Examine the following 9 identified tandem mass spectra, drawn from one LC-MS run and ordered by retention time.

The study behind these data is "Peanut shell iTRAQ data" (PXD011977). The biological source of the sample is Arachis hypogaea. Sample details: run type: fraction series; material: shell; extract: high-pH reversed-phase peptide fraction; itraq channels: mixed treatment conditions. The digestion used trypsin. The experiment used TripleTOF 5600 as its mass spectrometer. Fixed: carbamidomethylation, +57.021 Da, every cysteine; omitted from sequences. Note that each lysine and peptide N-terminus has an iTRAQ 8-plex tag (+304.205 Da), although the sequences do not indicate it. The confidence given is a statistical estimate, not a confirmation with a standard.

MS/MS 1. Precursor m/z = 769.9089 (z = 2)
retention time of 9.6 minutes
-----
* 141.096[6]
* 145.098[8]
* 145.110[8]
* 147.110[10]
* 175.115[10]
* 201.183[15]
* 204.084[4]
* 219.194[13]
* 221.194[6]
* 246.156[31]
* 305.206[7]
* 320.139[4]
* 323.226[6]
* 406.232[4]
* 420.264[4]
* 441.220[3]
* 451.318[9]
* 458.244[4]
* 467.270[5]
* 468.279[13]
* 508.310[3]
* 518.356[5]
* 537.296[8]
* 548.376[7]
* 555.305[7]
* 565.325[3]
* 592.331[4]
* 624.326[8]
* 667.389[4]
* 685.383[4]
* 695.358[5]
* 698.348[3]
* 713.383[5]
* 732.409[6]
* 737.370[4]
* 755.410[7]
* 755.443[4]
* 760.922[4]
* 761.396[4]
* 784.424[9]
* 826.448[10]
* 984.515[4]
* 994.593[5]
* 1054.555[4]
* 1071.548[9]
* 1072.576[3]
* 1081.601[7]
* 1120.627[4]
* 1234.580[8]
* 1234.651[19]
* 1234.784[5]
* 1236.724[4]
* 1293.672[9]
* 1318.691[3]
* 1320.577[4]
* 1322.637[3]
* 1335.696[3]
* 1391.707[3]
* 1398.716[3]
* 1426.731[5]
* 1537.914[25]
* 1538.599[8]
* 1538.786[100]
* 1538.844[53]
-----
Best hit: YSSAAPLSPDAR (prob. 0.99)
Modified residues: only the fixed ones | Molecular formula: C60[13C]7H107N18[15N]O22 | Theoretical neutral mass: 1537.8043 Da | Precursor error: -0.7 ppm | Explained intensity: 24% | Cleavages seen: 6 of 11
Fragment annotation:
-----
* 141.096[6] "none"
* 145.098[8] "none"
* 145.110[8] "none"
* 147.110[10] "none"
* 175.115[10] "none"
* 201.183[15] "none"
* 204.084[4] "none"
* 219.194[13] "none"
* 221.194[6] "none"
* 246.156[31] "y2"
* 305.206[7] "none"
* 320.139[4] "none"
* 323.226[6] "none"
* 406.232[4] "none"
* 420.264[4] "none"
* 441.220[3] "none"
* 451.318[9] "none"
* 458.244[4] "y4"
* 467.270[5] "none"
* 468.279[13] "b1"
* 508.310[3] "none"
* 518.356[5] "none"
* 537.296[8] "b2-18"
* 548.376[7] "none"
* 555.305[7] "b2"
* 565.325[3] "none"
* 592.331[4] "none"
* 624.326[8] "b3-18"
* 667.389[4] "none"
* 685.383[4] "a4"
* 695.358[5] "none"
* 698.348[3] "none"
* 713.383[5] "b4"
* 732.409[6] "none"
* 737.370[4] "none"
* 755.410[7] "y7"
* 755.443[4] "none"
* 760.922[4] "none"
* 761.396[4] "precursor-17^2"
* 784.424[9] "b5"
* 826.448[10] "y8"
* 984.515[4] "y10"
* 994.593[5] "none"
* 1054.555[4] "none"
* 1071.548[9] "y11"
* 1072.576[3] "none"
* 1081.601[7] "b8"
* 1120.627[4] "none"
* 1234.580[8] "none"
* 1234.651[19] "none"
* 1234.784[5] "none"
* 1236.724[4] "none"
* 1293.672[9] "b10"
* 1318.691[3] "none"
* 1320.577[4] "none"
* 1322.637[3] "none"
* 1335.696[3] "none"
* 1391.707[3] "none"
* 1398.716[3] "none"
* 1426.731[5] "none"
* 1537.914[25] "none"
* 1538.599[8] "none"
* 1538.786[100] "none"
* 1538.844[53] "none"
-----

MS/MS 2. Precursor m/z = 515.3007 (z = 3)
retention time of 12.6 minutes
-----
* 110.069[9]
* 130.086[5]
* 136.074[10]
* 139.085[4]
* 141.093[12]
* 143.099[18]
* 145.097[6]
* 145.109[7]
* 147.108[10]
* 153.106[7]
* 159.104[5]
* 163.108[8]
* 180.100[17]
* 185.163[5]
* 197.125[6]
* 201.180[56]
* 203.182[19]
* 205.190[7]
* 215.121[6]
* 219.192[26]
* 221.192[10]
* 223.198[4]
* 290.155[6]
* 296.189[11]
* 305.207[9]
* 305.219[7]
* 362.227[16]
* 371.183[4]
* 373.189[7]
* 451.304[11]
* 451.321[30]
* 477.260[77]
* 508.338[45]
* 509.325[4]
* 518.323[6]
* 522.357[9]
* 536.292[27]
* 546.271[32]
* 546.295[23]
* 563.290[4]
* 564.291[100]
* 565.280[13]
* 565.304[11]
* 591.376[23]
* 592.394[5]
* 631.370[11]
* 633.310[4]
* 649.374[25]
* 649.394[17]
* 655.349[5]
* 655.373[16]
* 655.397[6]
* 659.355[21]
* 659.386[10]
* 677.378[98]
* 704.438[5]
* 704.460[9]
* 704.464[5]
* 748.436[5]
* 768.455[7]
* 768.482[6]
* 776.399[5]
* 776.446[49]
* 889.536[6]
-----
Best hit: GDSIVLM[Oxidation]GK (prob. 0.99)
Modified residues: oxidation on M7 | Molecular formula: C53[13C]14H118N16[15N]2O20S | Theoretical neutral mass: 1542.8901 Da | Precursor error: -6.4 ppm | Explained intensity: 50% | Cleavages seen: 8 of 8
Fragment annotation:
-----
* 110.069[9] "none"
* 130.086[5] "none"
* 136.074[10] "none"
* 139.085[4] "none"
* 141.093[12] "none"
* 143.099[18] "none"
* 145.097[6] "none"
* 145.109[7] "none"
* 147.108[10] "none"
* 153.106[7] "none"
* 159.104[5] "none"
* 163.108[8] "none"
* 180.100[17] "none"
* 185.163[5] "none"
* 197.125[6] "none"
* 201.180[56] "none"
* 203.182[19] "none"
* 205.190[7] "none"
* 215.121[6] "none"
* 219.192[26] "none"
* 221.192[10] "none"
* 223.198[4] "none"
* 290.155[6] "none"
* 296.189[11] "none"
* 305.207[9] "none"
* 305.219[7] "none"
* 362.227[16] "b1"
* 371.183[4] "none"
* 373.189[7] "none"
* 451.304[11] "none"
* 451.321[30] "y1"
* 477.260[77] "b2"
* 508.338[45] "y2"
* 509.325[4] "none"
* 518.323[6] "none"
* 522.357[9] "none"
* 536.292[27] "a3"
* 546.271[32] "none"
* 546.295[23] "none"
* 563.290[4] "none"
* 564.291[100] "b3"
* 565.280[13] "none"
* 565.304[11] "none"
* 591.376[23] "y3-64"
* 592.394[5] "none"
* 631.370[11] "none"
* 633.310[4] "none"
* 649.374[25] "none"
* 649.394[17] "none"
* 655.349[5] "none"
* 655.373[16] "y3"
* 655.397[6] "none"
* 659.355[21] "b4-18"
* 659.386[10] "none"
* 677.378[98] "b4"
* 704.438[5] "none"
* 704.460[9] "y4-64"
* 704.464[5] "none"
* 748.436[5] "none"
* 768.455[7] "y4"
* 768.482[6] "none"
* 776.399[5] "none"
* 776.446[49] "b5"
* 889.536[6] "b6"
-----

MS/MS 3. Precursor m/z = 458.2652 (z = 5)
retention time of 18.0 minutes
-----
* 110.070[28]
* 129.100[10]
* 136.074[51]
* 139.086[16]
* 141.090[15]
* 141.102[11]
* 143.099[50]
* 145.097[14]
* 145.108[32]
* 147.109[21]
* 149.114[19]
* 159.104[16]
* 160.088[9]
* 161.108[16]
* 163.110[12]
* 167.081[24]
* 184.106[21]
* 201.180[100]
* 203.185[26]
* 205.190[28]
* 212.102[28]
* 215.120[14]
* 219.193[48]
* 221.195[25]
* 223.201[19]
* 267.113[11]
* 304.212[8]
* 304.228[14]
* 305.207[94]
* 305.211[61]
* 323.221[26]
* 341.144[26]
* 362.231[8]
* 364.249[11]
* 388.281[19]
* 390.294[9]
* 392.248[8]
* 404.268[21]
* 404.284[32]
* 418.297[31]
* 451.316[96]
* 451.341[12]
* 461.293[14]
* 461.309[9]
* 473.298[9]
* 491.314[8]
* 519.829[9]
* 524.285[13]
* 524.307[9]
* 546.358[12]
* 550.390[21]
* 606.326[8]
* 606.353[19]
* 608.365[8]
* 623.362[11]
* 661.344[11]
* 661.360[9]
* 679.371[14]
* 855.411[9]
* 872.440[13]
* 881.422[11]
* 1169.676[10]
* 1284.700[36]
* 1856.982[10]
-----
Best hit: VSDKMDPNELVK (prob. 0.99)
Modified residues: only the fixed ones | Molecular formula: C79[13C]21H171N24[15N]3O30S | Theoretical neutral mass: 2286.3021 Da | Precursor error: -5.5 ppm | Explained intensity: 20% | Cleavages seen: 7 of 11
Fragment annotation:
-----
* 110.070[28] "none"
* 129.100[10] "none"
* 136.074[51] "none"
* 139.086[16] "none"
* 141.090[15] "none"
* 141.102[11] "none"
* 143.099[50] "none"
* 145.097[14] "none"
* 145.108[32] "none"
* 147.109[21] "none"
* 149.114[19] "none"
* 159.104[16] "none"
* 160.088[9] "none"
* 161.108[16] "none"
* 163.110[12] "none"
* 167.081[24] "none"
* 184.106[21] "none"
* 201.180[100] "none"
* 203.185[26] "none"
* 205.190[28] "none"
* 212.102[28] "none"
* 215.120[14] "none"
* 219.193[48] "none"
* 221.195[25] "none"
* 223.201[19] "none"
* 267.113[11] "none"
* 304.212[8] "none"
* 304.228[14] "none"
* 305.207[94] "none"
* 305.211[61] "whole tag"
* 323.221[26] "none"
* 341.144[26] "none"
* 362.231[8] "none"
* 364.249[11] "none"
* 388.281[19] "none"
* 390.294[9] "none"
* 392.248[8] "none"
* 404.268[21] "none"
* 404.284[32] "b1"
* 418.297[31] "none"
* 451.316[96] "y1"
* 451.341[12] "none"
* 461.293[14] "none"
* 461.309[9] "none"
* 473.298[9] "b2-18"
* 491.314[8] "b2"
* 519.829[9] "b4^2"
* 524.285[13] "none"
* 524.307[9] "none"
* 546.358[12] "none"
* 550.390[21] "y2"
* 606.326[8] "none"
* 606.353[19] "none"
* 608.365[8] "none"
* 623.362[11] "none"
* 661.344[11] "none"
* 661.360[9] "none"
* 679.371[14] "none"
* 855.411[9] "none"
* 872.440[13] "none"
* 881.422[11] "none"
* 1169.676[10] "b5"
* 1284.700[36] "b6"
* 1856.982[10] "none"
-----

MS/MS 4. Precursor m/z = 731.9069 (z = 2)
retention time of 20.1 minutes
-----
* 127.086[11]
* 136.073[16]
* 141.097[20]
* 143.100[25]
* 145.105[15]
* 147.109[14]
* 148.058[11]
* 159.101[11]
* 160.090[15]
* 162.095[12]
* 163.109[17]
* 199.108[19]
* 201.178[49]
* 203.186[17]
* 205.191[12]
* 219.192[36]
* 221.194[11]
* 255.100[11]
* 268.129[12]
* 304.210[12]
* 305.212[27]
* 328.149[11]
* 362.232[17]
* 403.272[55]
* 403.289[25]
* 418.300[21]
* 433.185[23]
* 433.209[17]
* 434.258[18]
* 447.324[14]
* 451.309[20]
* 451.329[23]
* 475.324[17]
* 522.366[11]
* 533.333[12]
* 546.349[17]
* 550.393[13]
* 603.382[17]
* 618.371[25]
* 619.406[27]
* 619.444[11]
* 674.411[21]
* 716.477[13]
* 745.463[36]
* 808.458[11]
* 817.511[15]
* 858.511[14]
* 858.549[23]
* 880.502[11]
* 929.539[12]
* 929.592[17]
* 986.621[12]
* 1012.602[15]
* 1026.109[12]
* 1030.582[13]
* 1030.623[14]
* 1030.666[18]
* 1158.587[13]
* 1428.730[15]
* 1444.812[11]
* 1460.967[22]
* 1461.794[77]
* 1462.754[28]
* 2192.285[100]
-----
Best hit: IQQAIATPTSE (prob. 0.90)
Modified residues: only the fixed ones | Molecular formula: C56[13C]7H107N16[15N]O22 | Theoretical neutral mass: 1461.7982 Da | Precursor error: +0.7 ppm | Explained intensity: 16% | Cleavages seen: 7 of 10
Fragment annotation:
-----
* 127.086[11] "none"
* 136.073[16] "none"
* 141.097[20] "none"
* 143.100[25] "none"
* 145.105[15] "none"
* 147.109[14] "none"
* 148.058[11] "y1"
* 159.101[11] "none"
* 160.090[15] "none"
* 162.095[12] "none"
* 163.109[17] "none"
* 199.108[19] "none"
* 201.178[49] "none"
* 203.186[17] "none"
* 205.191[12] "none"
* 219.192[36] "none"
* 221.194[11] "none"
* 255.100[11] "none"
* 268.129[12] "none"
* 304.210[12] "none"
* 305.212[27] "whole tag"
* 328.149[11] "none"
* 362.232[17] "none"
* 403.272[55] "none"
* 403.289[25] "none"
* 418.300[21] "b1"
* 433.185[23] "y4"
* 433.209[17] "none"
* 434.258[18] "none"
* 447.324[14] "none"
* 451.309[20] "none"
* 451.329[23] "none"
* 475.324[17] "none"
* 522.366[11] "none"
* 533.333[12] "none"
* 546.349[17] "b2"
* 550.393[13] "none"
* 603.382[17] "none"
* 618.371[25] "none"
* 619.406[27] "none"
* 619.444[11] "none"
* 674.411[21] "b3"
* 716.477[13] "none"
* 745.463[36] "b4"
* 808.458[11] "none"
* 817.511[15] "none"
* 858.511[14] "none"
* 858.549[23] "b5"
* 880.502[11] "none"
* 929.539[12] "none"
* 929.592[17] "none"
* 986.621[12] "none"
* 1012.602[15] "b7-18"
* 1026.109[12] "none"
* 1030.582[13] "none"
* 1030.623[14] "b7"
* 1030.666[18] "none"
* 1158.587[13] "none"
* 1428.730[15] "none"
* 1444.812[11] "none"
* 1460.967[22] "none"
* 1461.794[77] "none"
* 1462.754[28] "none"
* 2192.285[100] "none"
-----

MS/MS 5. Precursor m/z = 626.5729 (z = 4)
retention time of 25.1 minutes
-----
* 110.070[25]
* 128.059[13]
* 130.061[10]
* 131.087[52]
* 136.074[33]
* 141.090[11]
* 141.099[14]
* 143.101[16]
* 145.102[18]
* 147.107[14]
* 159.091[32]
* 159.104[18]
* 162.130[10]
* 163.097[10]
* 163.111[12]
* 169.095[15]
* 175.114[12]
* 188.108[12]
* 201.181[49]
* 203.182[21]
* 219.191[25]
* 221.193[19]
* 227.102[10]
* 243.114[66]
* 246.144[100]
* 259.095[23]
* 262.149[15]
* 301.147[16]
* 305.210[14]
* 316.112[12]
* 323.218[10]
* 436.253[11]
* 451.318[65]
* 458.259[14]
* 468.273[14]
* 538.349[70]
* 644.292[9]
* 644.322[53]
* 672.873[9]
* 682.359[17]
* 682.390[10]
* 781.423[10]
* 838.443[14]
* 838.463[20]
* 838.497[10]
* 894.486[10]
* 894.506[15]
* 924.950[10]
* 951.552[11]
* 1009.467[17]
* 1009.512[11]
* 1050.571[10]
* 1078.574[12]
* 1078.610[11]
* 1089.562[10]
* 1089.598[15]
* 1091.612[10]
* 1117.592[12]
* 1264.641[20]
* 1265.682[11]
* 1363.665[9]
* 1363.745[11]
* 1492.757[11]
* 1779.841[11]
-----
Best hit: MRPPEYWVEDDGSVSK (prob. 0.99)
Modified residues: only the fixed ones | Molecular formula: C97[13C]14H171N27[15N]2O34S | Theoretical neutral mass: 2502.2674 Da | Precursor error: -2.0 ppm | Explained intensity: 25% | Cleavages seen: 9 of 15
Fragment annotation:
-----
* 110.070[25] "none"
* 128.059[13] "none"
* 130.061[10] "none"
* 131.087[52] "none"
* 136.074[33] "imm Y"
* 141.090[11] "none"
* 141.099[14] "none"
* 143.101[16] "none"
* 145.102[18] "none"
* 147.107[14] "none"
* 159.091[32] "imm W"
* 159.104[18] "none"
* 162.130[10] "none"
* 163.097[10] "none"
* 163.111[12] "none"
* 169.095[15] "none"
* 175.114[12] "none"
* 188.108[12] "none"
* 201.181[49] "none"
* 203.182[21] "none"
* 219.191[25] "none"
* 221.193[19] "none"
* 227.102[10] "none"
* 243.114[66] "none"
* 246.144[100] "none"
* 259.095[23] "none"
* 262.149[15] "none"
* 301.147[16] "none"
* 305.210[14] "whole tag"
* 316.112[12] "none"
* 323.218[10] "none"
* 436.253[11] "b1"
* 451.318[65] "y1"
* 458.259[14] "b5^2"
* 468.273[14] "none"
* 538.349[70] "y2"
* 644.292[9] "none"
* 644.322[53] "none"
* 672.873[9] "none"
* 682.359[17] "b8^2"
* 682.390[10] "none"
* 781.423[10] "none"
* 838.443[14] "none"
* 838.463[20] "none"
* 838.497[10] "none"
* 894.486[10] "none"
* 894.506[15] "none"
* 924.950[10] "none"
* 951.552[11] "none"
* 1009.467[17] "none"
* 1009.512[11] "none"
* 1050.571[10] "a6"
* 1078.574[12] "b6"
* 1078.610[11] "none"
* 1089.562[10] "none"
* 1089.598[15] "none"
* 1091.612[10] "none"
* 1117.592[12] "none"
* 1264.641[20] "b7"
* 1265.682[11] "none"
* 1363.665[9] "none"
* 1363.745[11] "none"
* 1492.757[11] "b9"
* 1779.841[11] "b12"
-----

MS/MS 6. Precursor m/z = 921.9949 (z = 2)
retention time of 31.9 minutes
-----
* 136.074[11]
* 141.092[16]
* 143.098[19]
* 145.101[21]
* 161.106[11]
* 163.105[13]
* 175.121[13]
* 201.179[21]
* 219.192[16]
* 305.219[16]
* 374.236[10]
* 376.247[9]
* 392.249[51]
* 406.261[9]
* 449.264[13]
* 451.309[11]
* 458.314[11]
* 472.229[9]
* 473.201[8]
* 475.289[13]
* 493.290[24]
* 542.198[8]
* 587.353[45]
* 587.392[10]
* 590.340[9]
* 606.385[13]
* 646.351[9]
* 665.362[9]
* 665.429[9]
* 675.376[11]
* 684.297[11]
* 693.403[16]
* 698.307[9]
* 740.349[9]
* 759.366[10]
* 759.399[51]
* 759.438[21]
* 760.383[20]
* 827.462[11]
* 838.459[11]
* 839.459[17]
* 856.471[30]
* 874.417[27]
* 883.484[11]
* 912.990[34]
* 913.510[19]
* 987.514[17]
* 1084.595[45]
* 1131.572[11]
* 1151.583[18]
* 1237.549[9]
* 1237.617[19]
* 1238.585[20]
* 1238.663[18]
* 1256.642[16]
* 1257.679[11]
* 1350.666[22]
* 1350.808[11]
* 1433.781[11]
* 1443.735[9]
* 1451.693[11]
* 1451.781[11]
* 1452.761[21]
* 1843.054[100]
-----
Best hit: STISYIDGDEGILR (prob. 0.99)
Modified residues: only the fixed ones | Molecular formula: C73[13C]7H131N20[15N]O28 | Theoretical neutral mass: 1841.9678 Da | Precursor error: +4.1 ppm | Explained intensity: 41% | Cleavages seen: 10 of 13
Fragment annotation:
-----
* 136.074[11] "imm Y"
* 141.092[16] "none"
* 143.098[19] "none"
* 145.101[21] "none"
* 161.106[11] "none"
* 163.105[13] "none"
* 175.121[13] "y1"
* 201.179[21] "none"
* 219.192[16] "none"
* 305.219[16] "none"
* 374.236[10] "none"
* 376.247[9] "none"
* 392.249[51] "b1"
* 406.261[9] "none"
* 449.264[13] "none"
* 451.309[11] "none"
* 458.314[11] "y4"
* 472.229[9] "none"
* 473.201[8] "none"
* 475.289[13] "b2-18"
* 493.290[24] "b2"
* 542.198[8] "none"
* 587.353[45] "y5"
* 587.392[10] "none"
* 590.340[9] "none"
* 606.385[13] "b3"
* 646.351[9] "none"
* 665.362[9] "none"
* 665.429[9] "none"
* 675.376[11] "none"
* 684.297[11] "none"
* 693.403[16] "b4"
* 698.307[9] "none"
* 740.349[9] "none"
* 759.366[10] "none"
* 759.399[51] "y7"
* 759.438[21] "none"
* 760.383[20] "none"
* 827.462[11] "none"
* 838.459[11] "b5-18"
* 839.459[17] "none"
* 856.471[30] "b5"
* 874.417[27] "y8"
* 883.484[11] "none"
* 912.990[34] "precursor-18^2"
* 913.510[19] "none"
* 987.514[17] "y9"
* 1084.595[45] "b7"
* 1131.572[11] "none"
* 1151.583[18] "none"
* 1237.549[9] "none"
* 1237.617[19] "y11"
* 1238.585[20] "none"
* 1238.663[18] "none"
* 1256.642[16] "b9"
* 1257.679[11] "none"
* 1350.666[22] "y12"
* 1350.808[11] "none"
* 1433.781[11] "none"
* 1443.735[9] "none"
* 1451.693[11] "none"
* 1451.781[11] "none"
* 1452.761[21] "none"
* 1843.054[100] "none"
-----

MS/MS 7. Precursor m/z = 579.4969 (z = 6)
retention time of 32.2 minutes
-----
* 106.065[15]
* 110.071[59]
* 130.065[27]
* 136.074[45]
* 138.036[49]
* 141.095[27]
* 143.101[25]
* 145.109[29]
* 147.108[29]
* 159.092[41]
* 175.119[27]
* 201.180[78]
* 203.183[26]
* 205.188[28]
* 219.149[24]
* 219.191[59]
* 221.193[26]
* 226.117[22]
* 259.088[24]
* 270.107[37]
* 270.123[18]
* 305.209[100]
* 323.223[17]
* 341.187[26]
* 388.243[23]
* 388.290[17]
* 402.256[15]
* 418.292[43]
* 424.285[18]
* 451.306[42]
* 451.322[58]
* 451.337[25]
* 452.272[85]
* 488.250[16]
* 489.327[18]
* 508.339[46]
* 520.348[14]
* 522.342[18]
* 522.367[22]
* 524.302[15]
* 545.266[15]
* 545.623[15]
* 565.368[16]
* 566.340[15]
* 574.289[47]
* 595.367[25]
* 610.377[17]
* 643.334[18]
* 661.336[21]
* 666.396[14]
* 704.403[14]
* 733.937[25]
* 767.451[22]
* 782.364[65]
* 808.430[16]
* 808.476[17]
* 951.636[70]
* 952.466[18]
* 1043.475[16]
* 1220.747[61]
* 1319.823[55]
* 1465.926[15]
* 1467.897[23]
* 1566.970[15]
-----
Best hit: TLKPGDVFVFPQGQLHYQVNSGK (prob. 0.90)
Modified residues: only the fixed ones | Molecular formula: C139[13C]21H251N40[15N]3O42 | Theoretical neutral mass: 3470.9442 Da | Precursor error: -1.9 ppm | Explained intensity: 32% | Cleavages seen: 8 of 22 | From protein: Germin-like protein (Ahy_A09g045604, A0A445BMQ6) | Taxon: Arachis hypogaea
Fragment annotation:
-----
* 106.065[15] "none"
* 110.071[59] "imm H"
* 130.065[27] "none"
* 136.074[45] "imm Y"
* 138.036[49] "none"
* 141.095[27] "none"
* 143.101[25] "none"
* 145.109[29] "none"
* 147.108[29] "none"
* 159.092[41] "none"
* 175.119[27] "none"
* 201.180[78] "none"
* 203.183[26] "none"
* 205.188[28] "none"
* 219.149[24] "none"
* 219.191[59] "none"
* 221.193[26] "none"
* 226.117[22] "none"
* 259.088[24] "none"
* 270.107[37] "int(PGD)"
* 270.123[18] "none"
* 305.209[100] "whole tag"
* 323.223[17] "none"
* 341.187[26] "none"
* 388.243[23] "none"
* 388.290[17] "none"
* 402.256[15] "none"
* 418.292[43] "none"
* 424.285[18] "none"
* 451.306[42] "none"
* 451.322[58] "y1"
* 451.337[25] "none"
* 452.272[85] "none"
* 488.250[16] "none"
* 489.327[18] "none"
* 508.339[46] "y2"
* 520.348[14] "none"
* 522.342[18] "none"
* 522.367[22] "none"
* 524.302[15] "none"
* 545.266[15] "none"
* 545.623[15] "none"
* 565.368[16] "none"
* 566.340[15] "none"
* 574.289[47] "none"
* 595.367[25] "y3"
* 610.377[17] "none"
* 643.334[18] "none"
* 661.336[21] "int(PQGQLH)"
* 666.396[14] "none"
* 704.403[14] "none"
* 733.937[25] "b8^2"
* 767.451[22] "none"
* 782.364[65] "none"
* 808.430[16] "none"
* 808.476[17] "y5"
* 951.636[70] "b3"
* 952.466[18] "none"
* 1043.475[16] "none"
* 1220.747[61] "b6"
* 1319.823[55] "b7"
* 1465.926[15] "none"
* 1467.897[23] "none"
* 1566.970[15] "none"
-----

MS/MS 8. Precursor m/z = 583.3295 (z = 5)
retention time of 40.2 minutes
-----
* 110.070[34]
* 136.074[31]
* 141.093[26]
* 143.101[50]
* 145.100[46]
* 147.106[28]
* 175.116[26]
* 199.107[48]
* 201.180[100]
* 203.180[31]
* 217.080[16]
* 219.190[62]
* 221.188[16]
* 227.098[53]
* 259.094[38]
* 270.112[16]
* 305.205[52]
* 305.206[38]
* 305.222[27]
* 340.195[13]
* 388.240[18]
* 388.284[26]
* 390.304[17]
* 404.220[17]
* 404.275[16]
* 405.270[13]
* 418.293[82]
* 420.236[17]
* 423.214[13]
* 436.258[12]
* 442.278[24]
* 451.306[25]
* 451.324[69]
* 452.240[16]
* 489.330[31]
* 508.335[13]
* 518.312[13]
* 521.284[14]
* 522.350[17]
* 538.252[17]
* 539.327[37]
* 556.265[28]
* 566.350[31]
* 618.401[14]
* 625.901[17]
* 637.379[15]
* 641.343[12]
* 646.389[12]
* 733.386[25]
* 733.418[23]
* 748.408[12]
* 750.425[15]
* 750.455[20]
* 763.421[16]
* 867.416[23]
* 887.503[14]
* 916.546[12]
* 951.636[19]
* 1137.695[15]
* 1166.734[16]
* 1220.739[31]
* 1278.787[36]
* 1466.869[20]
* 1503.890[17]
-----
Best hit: LAEDKIPELTDIVGDEDK (prob. 0.90)
Modified residues: only the fixed ones | Molecular formula: C107[13C]21H214N29[15N]3O43 | Theoretical neutral mass: 2911.6158 Da | Precursor error: -1.6 ppm | Explained intensity: 16% | Cleavages seen: 5 of 17
Fragment annotation:
-----
* 110.070[34] "none"
* 136.074[31] "none"
* 141.093[26] "none"
* 143.101[50] "none"
* 145.100[46] "none"
* 147.106[28] "none"
* 175.116[26] "none"
* 199.107[48] "none"
* 201.180[100] "none"
* 203.180[31] "none"
* 217.080[16] "none"
* 219.190[62] "none"
* 221.188[16] "none"
* 227.098[53] "none"
* 259.094[38] "none"
* 270.112[16] "none"
* 305.205[52] "none"
* 305.206[38] "none"
* 305.222[27] "none"
* 340.195[13] "none"
* 388.240[18] "none"
* 388.284[26] "none"
* 390.304[17] "a1"
* 404.220[17] "none"
* 404.275[16] "none"
* 405.270[13] "none"
* 418.293[82] "b1"
* 420.236[17] "none"
* 423.214[13] "none"
* 436.258[12] "none"
* 442.278[24] "none"
* 451.306[25] "none"
* 451.324[69] "y1"
* 452.240[16] "none"
* 489.330[31] "b2"
* 508.335[13] "none"
* 518.312[13] "none"
* 521.284[14] "none"
* 522.350[17] "none"
* 538.252[17] "none"
* 539.327[37] "none"
* 556.265[28] "none"
* 566.350[31] "y2"
* 618.401[14] "none"
* 625.901[17] "none"
* 637.379[15] "none"
* 641.343[12] "none"
* 646.389[12] "none"
* 733.386[25] "none"
* 733.418[23] "none"
* 748.408[12] "none"
* 750.425[15] "none"
* 750.455[20] "none"
* 763.421[16] "none"
* 867.416[23] "none"
* 887.503[14] "none"
* 916.546[12] "none"
* 951.636[19] "none"
* 1137.695[15] "none"
* 1166.734[16] "none"
* 1220.739[31] "none"
* 1278.787[36] "b6"
* 1466.869[20] "none"
* 1503.890[17] "none"
-----

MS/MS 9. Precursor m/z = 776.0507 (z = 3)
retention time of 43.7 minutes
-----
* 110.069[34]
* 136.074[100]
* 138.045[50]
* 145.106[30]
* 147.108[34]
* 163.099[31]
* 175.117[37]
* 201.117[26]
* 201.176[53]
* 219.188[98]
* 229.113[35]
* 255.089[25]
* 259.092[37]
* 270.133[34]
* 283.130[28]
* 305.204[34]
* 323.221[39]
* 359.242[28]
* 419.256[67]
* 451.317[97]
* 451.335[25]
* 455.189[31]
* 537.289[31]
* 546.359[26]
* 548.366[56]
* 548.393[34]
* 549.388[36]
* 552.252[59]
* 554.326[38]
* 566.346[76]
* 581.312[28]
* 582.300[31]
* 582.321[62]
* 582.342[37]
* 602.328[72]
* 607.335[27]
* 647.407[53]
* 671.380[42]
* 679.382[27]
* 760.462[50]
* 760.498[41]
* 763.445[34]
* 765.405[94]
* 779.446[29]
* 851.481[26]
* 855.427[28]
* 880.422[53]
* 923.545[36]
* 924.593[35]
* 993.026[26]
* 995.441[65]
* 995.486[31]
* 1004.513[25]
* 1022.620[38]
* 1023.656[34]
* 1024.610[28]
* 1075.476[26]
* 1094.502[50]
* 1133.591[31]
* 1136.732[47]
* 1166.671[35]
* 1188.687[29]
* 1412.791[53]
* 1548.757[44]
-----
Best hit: NYPPPMEVVDDYGADALR (prob. 0.99)
Modified residues: only the fixed ones | Molecular formula: C96[13C]7H156N25[15N]O33S | Theoretical neutral mass: 2325.1254 Da | Precursor error: +2.1 ppm | Explained intensity: 25% | Cleavages seen: 10 of 17
Fragment annotation:
-----
* 110.069[34] "none"
* 136.074[100] "imm Y"
* 138.045[50] "none"
* 145.106[30] "none"
* 147.108[34] "none"
* 163.099[31] "none"
* 175.117[37] "y1"
* 201.117[26] "none"
* 201.176[53] "none"
* 219.188[98] "none"
* 229.113[35] "none"
* 255.089[25] "none"
* 259.092[37] "none"
* 270.133[34] "none"
* 283.130[28] "none"
* 305.204[34] "none"
* 323.221[39] "none"
* 359.242[28] "y3"
* 419.256[67] "b1"
* 451.317[97] "none"
* 451.335[25] "none"
* 455.189[31] "none"
* 537.289[31] "none"
* 546.359[26] "none"
* 548.366[56] "none"
* 548.393[34] "none"
* 549.388[36] "none"
* 552.252[59] "int(PPPME)"
* 554.326[38] "a2"
* 566.346[76] "none"
* 581.312[28] "none"
* 582.300[31] "none"
* 582.321[62] "b2"
* 582.342[37] "none"
* 602.328[72] "y6"
* 607.335[27] "none"
* 647.407[53] "none"
* 671.380[42] "none"
* 679.382[27] "b3"
* 760.462[50] "none"
* 760.498[41] "none"
* 763.445[34] "none"
* 765.405[94] "none"
* 779.446[29] "none"
* 851.481[26] "none"
* 855.427[28] "none"
* 880.422[53] "y8"
* 923.545[36] "none"
* 924.593[35] "none"
* 993.026[26] "none"
* 995.441[65] "y9"
* 995.486[31] "none"
* 1004.513[25] "b6"
* 1022.620[38] "none"
* 1023.656[34] "none"
* 1024.610[28] "none"
* 1075.476[26] "none"
* 1094.502[50] "y10"
* 1133.591[31] "none"
* 1136.732[47] "none"
* 1166.671[35] "none"
* 1188.687[29] "none"
* 1412.791[53] "none"
* 1548.757[44] "none"
-----